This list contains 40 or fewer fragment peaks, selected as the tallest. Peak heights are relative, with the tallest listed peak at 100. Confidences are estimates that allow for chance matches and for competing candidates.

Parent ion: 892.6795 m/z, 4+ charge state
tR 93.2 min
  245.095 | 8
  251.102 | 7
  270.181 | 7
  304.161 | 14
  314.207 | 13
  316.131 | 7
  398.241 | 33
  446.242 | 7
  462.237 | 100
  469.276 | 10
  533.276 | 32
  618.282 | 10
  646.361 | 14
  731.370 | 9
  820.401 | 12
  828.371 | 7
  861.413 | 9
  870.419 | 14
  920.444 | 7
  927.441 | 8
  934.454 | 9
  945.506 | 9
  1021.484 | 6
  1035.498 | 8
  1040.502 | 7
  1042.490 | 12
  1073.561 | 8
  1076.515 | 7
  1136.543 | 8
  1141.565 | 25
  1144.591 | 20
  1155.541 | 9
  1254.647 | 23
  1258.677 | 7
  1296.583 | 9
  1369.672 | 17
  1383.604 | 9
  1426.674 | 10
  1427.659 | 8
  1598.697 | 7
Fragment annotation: 462.237: y4+; 533.276: y5+; 646.361: y6+; 820.401: y7+; 934.454: y8+; 1035.498: y9+; 1136.543: y10+; 1296.583: y11+; 1383.604: y12+; 1598.697: y15+; 314.207: b3+; 1042.490: b9+; 1141.565: b10+; 1254.647: b11+; 1369.672: b12+; 398.241: y4-CH4SO+; 469.276: y5-CH4SO+; 870.419: b16-H2O++; 920.444: b17-NH3++; 245.095: internal PM[+15.9949]; 316.131: internal APM[+15.9949]
Peptide call: TIVFNTNHDVLDGTETVISGASC[+57.0215]TTNC[+71.0371]LAPM[+15.9949]AK
How sure: strong, 90%
PTMs: carbamidomethylation on C23, propionamide on C27 and oxidation on M31 | Chemical formula: C149H243N41O54S3 | Theoretical neutral mass: 3566.6691 Da | Share of listed intensity explained: 69% | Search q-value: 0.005 | Organism: Streptococcus mutans | Precursor neutral mass: 3566.689 Da

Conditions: The sample was obtained from Streptococcus mutans serotype C. Experimental condition: material: cytoplasmic membrane; medium: Terleckyj defined medium; genotype: sfp deletion. Proteolysis was carried out with trypsin. Spectra from Q Exactive HF.